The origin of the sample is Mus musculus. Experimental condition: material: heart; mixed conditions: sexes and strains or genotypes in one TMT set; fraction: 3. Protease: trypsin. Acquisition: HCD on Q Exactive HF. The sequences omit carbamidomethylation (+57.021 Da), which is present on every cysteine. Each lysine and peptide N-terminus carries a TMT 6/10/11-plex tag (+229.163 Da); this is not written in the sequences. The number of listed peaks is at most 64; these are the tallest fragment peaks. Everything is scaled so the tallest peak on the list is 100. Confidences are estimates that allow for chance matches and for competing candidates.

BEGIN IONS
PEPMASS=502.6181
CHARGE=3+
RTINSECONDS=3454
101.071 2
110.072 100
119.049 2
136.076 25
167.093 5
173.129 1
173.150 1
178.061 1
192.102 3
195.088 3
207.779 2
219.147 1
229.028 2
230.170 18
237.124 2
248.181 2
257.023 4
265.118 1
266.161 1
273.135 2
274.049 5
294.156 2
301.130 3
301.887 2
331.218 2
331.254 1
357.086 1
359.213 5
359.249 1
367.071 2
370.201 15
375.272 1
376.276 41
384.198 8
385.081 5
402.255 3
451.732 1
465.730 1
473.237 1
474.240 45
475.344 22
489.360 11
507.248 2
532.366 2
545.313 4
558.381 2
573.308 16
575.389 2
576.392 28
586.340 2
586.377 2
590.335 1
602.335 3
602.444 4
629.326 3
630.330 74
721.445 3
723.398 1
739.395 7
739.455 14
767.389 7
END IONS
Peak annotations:
  376.276 y(1)
  475.344 y(2)
  576.392 y(3)
  739.455 y(4)
  359.213 b(1)
  474.240 b(2)
  573.308 b(3)
  630.330 b(4)
  767.389 b(5)
  384.198 b(5)^2
  465.730 b(6)^2
  359.249 y(1)-NH3
  558.381 y(3)-H2O
  721.445 y(4)-H2O
  507.248 b(7)-H2O^2
  331.218 a(1)
  545.313 a(3)
  602.335 a(4)
  739.395 a(5)
  167.093 int. GH-CO
  195.088 int. GH
  237.124 int. YT-CO
  265.118 int. YT
  273.135 int. HY-CO
  294.156 int. VGH
  301.130 int. HY
  110.072 imm H
  136.076 imm Y
  230.170 cleaved tag
Proposed peptide: EDVGHYTVK
Match confidence: 0.99
Chemical formula: C62[13C]8H110N14[15N]2O20
Theoretical neutral mass: 1504.8291 Da
Intensity explained: 84%
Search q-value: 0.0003
Taxon: Mus musculus
Observed mass: 1504.832 Da
Order not shown by the fragments: none